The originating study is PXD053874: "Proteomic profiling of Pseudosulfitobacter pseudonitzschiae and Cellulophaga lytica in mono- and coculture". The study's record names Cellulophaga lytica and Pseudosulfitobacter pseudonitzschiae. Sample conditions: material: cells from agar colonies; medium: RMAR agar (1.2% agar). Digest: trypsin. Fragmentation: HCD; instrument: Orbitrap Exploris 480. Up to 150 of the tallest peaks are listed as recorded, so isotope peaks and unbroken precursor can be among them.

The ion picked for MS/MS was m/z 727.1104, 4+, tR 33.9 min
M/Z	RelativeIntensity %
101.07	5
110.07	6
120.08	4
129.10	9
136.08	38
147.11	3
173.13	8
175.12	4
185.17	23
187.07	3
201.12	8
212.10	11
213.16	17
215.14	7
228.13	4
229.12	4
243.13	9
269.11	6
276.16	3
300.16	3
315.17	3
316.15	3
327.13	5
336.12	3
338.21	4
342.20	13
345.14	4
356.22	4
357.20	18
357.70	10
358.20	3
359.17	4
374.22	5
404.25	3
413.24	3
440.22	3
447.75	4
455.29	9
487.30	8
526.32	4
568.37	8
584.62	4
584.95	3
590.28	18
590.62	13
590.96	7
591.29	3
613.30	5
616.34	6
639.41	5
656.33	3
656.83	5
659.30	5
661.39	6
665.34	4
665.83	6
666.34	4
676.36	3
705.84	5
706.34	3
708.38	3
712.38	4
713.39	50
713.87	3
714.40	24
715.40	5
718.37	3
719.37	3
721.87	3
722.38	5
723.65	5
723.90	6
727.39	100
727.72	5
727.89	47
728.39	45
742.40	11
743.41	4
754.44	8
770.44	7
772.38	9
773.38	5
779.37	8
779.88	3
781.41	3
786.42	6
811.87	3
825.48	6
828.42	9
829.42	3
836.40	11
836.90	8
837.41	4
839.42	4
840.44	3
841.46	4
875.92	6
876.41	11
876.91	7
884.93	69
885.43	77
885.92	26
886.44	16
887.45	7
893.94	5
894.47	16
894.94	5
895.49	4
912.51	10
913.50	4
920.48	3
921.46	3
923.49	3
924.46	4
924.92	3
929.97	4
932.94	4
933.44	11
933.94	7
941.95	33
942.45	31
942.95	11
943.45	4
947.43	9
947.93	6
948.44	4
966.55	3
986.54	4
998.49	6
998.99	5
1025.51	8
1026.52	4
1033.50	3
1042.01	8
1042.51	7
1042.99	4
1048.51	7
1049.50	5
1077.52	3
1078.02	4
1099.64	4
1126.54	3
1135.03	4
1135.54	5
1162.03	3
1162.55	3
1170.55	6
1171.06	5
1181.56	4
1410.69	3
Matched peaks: 175.12 y1 +R, 374.22 y3 +QA, 487.30 y4 +I, 616.34 y5 +E, 713.39 y6 +P, 357.20 y6(2+), 828.42 y7 +D, 1048.51 y9 +YG, 269.11 b2 +HM, 659.30 b5 +LNY, 772.38 b6 +L, 665.34 b11(2+), 721.87 b12(2+) +L, 893.94 b15(2+) +QTD, 613.30 b10-NH3(2+), 656.33 b11-H2O(2+), 315.17 int LNS, 327.13 int QTD-H2O, 336.12 int YGD, 345.14 int QTD, 101.07 Imm-Q, 110.07 Imm-H, 136.08 Imm-Y, 357.70 y6(2+) M+1, 358.20 y6(2+) M+2, 656.83 b11-H2O(2+) M+1, 665.83 b11(2+) M+1, 714.40 y6 M+1, 715.40 y6 M+2, 722.38 b12(2+) M+1, 773.38 b6 M+1, 829.42 y7 M+1, 1049.50 y9 M+1
What it could be: {"HMLNYLKDLNSLQTDAYGDPEIQAR": 0.99}
Theoretical neutral mass: 2904.4076 Da; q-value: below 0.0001; Organism: Cellulophaga lytica; Observed mass: 2904.412 Da